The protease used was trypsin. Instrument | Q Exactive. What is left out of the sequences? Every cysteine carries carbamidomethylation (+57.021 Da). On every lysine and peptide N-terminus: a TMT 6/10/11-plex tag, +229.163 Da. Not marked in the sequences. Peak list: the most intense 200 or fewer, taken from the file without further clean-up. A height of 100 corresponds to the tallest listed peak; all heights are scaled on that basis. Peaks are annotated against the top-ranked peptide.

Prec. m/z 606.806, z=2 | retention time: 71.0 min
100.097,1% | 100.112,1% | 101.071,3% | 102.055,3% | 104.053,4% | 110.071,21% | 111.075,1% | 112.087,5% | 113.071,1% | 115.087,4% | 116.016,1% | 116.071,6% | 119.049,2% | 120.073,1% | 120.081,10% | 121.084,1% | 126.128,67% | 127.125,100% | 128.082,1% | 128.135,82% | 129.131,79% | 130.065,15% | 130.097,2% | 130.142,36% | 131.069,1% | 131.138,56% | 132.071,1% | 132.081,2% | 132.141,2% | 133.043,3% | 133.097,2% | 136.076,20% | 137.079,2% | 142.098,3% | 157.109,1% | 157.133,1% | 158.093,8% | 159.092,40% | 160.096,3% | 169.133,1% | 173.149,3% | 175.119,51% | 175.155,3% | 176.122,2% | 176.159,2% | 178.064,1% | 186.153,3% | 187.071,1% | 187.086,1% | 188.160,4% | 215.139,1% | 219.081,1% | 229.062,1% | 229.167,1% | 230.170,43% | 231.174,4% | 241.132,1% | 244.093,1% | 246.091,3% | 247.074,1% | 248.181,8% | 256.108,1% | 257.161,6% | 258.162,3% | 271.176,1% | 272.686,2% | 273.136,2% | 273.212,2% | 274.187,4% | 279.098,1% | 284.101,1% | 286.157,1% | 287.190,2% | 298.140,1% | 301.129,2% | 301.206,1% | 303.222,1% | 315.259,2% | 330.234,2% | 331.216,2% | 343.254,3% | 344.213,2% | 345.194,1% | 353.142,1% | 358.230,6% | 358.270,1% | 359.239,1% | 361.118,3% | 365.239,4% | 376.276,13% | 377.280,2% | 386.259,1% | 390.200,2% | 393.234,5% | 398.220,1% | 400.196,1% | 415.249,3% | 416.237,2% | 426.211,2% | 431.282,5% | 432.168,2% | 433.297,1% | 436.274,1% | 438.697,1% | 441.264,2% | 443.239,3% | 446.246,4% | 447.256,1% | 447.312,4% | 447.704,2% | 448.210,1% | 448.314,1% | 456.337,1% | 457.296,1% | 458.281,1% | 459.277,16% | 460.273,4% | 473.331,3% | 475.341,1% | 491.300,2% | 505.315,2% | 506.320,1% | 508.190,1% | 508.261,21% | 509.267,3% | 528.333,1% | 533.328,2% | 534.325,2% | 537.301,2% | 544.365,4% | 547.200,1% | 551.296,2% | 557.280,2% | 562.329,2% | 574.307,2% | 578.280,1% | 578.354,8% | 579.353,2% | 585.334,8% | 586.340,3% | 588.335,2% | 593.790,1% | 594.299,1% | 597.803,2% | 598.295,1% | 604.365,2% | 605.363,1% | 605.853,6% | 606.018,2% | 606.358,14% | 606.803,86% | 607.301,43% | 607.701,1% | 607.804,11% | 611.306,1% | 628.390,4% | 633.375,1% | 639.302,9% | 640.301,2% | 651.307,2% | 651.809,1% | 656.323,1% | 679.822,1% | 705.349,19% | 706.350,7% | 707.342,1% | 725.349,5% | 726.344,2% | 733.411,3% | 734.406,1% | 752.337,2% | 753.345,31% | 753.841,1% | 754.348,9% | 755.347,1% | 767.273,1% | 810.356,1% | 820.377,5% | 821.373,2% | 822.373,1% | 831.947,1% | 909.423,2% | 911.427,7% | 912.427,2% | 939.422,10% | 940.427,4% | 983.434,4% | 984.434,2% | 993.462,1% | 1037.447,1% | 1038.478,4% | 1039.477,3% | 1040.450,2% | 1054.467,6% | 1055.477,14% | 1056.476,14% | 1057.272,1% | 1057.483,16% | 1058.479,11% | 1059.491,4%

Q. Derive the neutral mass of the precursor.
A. From (m/z − 1.00728) × 2 we get 1211.597 Da.

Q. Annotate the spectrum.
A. 104.053 -> Imm-M | 112.087 -> Imm-R-NH3 | 126.128 -> tag reporter | 127.125 -> tag reporter | 128.135 -> tag reporter | 129.131 -> tag reporter | 130.142 -> tag reporter | 131.138 -> tag reporter | 132.141 -> tag reporter 13C | 136.076 -> Imm-Y | 137.079 -> Imm-Y 13C | 157.109 -> y_1-H2O | 158.093 -> y_1-NH3 | 159.092 -> Imm-W | 160.096 -> Imm-W 13C | 175.119 -> y_1 | 176.122 -> y_1 13C | 219.081 -> internal-DM-CO | 230.170 -> intact tag | 231.174 -> intact tag 13C | 246.091 -> internal-MN | 247.074 -> internal-DM | 257.161 -> y_2-NH3 | 258.162 -> internal-WV-CO | 273.136 -> internal-NW-CO | 274.187 -> y_2 | 286.157 -> internal-WV | 301.129 -> internal-NW | 361.118 -> internal-DMN | 365.239 -> a_1 | 393.234 -> b_1 | 400.196 -> internal-NWV | 432.168 -> internal-MNW | 443.239 -> y_3-NH3 | 508.261 -> b_2 | 509.267 -> b_2 13C | 547.200 -> internal-DMNW | 557.280 -> y_4-NH3 | 574.307 -> y_4 | 597.803 -> parent-H2O(2+) | 598.295 -> parent-NH3(2+) | 606.803 -> parent(2+) | 607.301 -> parent(2+) 13C | 607.804 -> parent(2+) 13C2 | 611.306 -> a_3 | 639.302 -> b_3 | 640.301 -> b_3 13C | 705.349 -> y_5 | 706.350 -> y_5 13C | 725.349 -> a_4 | 753.345 -> b_4 | 754.348 -> b_4 13C | 755.347 -> b_4 13C2 | 820.377 -> y_6 | 821.373 -> y_6 13C | 822.373 -> y_6 13C2 | 911.427 -> a_5 | 912.427 -> a_5 13C | 939.422 -> b_5 | 940.427 -> b_5 13C

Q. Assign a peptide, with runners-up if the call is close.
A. YDMNWVR, probability 0.99